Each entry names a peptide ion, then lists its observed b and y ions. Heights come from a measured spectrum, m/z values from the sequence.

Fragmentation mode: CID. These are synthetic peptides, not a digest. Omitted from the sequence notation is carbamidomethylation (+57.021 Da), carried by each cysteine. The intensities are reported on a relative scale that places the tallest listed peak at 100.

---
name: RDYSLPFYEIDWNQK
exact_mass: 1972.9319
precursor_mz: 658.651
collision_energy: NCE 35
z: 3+
mz_array: [275.171,288.150,318.161,366.687,389.214,402.206,435.199,440.222,466.727,522.231,548.259,575.294,586.275,621.793,635.315,642.817,670.320,690.321,700.330,732.367,770.378,793.370,803.405,850.391,851.909,879.436,914.420,932.447,1042.499,1095.510,1171.542,1399.653]
intensity_array: [2,1,1,10,44,13,1,6,5,43,28,47,92,4,67,61,26,100,38,1,3,66,46,20,3,36,33,26,13,9,25,3]
assignment: ["y2","y4^2+","b5^2+","b6^2+","y3","y6^2+","b3","b7^2+","y7^2+","b4","y8^2+","y4","b9^2+","y9^2+","b5","b10^2+","y10^2+","y5","b11^2+","b6","y12^2+","b12^2+","y6","b13^2+","y13^2+","b7","b14^2+","y7","b8","y8","b9","b11"]

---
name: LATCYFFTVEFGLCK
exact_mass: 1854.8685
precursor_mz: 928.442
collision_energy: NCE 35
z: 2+
mz_array: [286.176,307.143,420.228,446.207,477.249,550.776,609.270,624.317,705.842,753.360,756.339,785.857,836.381,852.428,871.899,903.407,953.476,1004.455,1100.544,1103.523,1232.566,1247.613,1379.634,1410.676,1436.656,1549.740,1570.707,1671.755,1709.770]
intensity_array: [2,9,9,3,33,4,8,50,2,90,19,15,36,43,5,18,80,9,100,14,14,95,15,42,9,6,11,4,6]
assignment: ["b3","y2","y3","b4","y4","y9^2+","b5","y5","y11^2+","y6","b6","y12^2+","y13^2+","y7","y14^2+","b7","y8","b8","y9","b9","b10","y10","b11","y11","b12","b13","y12","y13","b14"]

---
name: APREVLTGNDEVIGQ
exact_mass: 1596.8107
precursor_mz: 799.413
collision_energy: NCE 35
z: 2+
mz_array: [317.182,325.198,416.250,454.241,527.270,545.293,553.309,591.791,641.325,660.320,666.393,697.867,715.368,726.378,763.894,767.441,824.462,831.384,932.432,938.505,1045.516,1053.532,1144.584,1182.575,1273.627,1281.643,1394.727,1451.749]
intensity_array: [15,3,4,5,2,2,24,15,57,5,44,100,3,58,6,41,7,10,21,11,15,14,1,20,1,79,27,11]
assignment: ["y3","b3","y4","b4","b10^2+","y5","b5","b11^2+","b12^2+","y6","b6","b13^2+","y13^2+","b14^2+","y14^2+","b7","b8","y8","y9","b9","y10","b10","y11","b11","y12","b12","b13","b14"]

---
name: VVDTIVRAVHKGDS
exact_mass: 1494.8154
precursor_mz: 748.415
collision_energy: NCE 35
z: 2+
mz_array: [314.171,406.193,415.219,528.303,541.309,543.252,545.822,591.833,609.870,627.371,638.380,642.321,649.347,695.894,698.881,713.358,783.472,854.509,869.459,953.578,968.527,1081.611,1090.637,1182.659,1297.686]
intensity_array: [2,18,2,4,1,20,13,19,75,1,19,5,12,100,4,5,6,8,8,48,13,3,40,2,4]
assignment: ["b3","y4","b4","b5","y10^2+","y5","b10^2+","y11^2+","b11^2+","b6","b12^2+","y6","y12^2+","b13^2+","y13^2+","y7","b7","b8","y8","b9","y9","y10","b10","y11","y12"]

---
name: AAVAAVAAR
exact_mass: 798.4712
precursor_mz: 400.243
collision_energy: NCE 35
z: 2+
mz_array: [143.081,175.119,242.150,246.156,313.187,317.193,329.206,364.724,384.224,416.262,483.293,487.299,554.330,558.336,625.367,657.404]
intensity_array: [12,23,46,45,52,53,69,5,74,84,48,89,41,100,12,42]
assignment: ["b2","y1","b3","y2","b4","y3","y7^2+","y8^2+","b5","y4","b6","y5","b7","y6","b8","y7"]

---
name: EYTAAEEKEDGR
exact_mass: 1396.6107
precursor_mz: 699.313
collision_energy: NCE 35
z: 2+
mz_array: [232.140,293.113,347.167,394.161,465.198,467.217,476.210,502.736,536.235,553.260,604.305,612.257,634.791,665.278,733.348,794.320,862.390,922.415,933.427,1004.464,1051.458,1105.512,1166.485,1223.506]
intensity_array: [53,8,12,6,4,10,22,22,8,67,47,8,31,10,57,8,65,4,67,35,16,20,100,8]
assignment: ["y2","b2","y3","b3","b4","y8^2+","y4","y9^2+","b5","y10^2+","y5","b11^2+","y11^2+","b6","y6","b7","y7","b8","y8","y9","b9","y10","b10","b11"]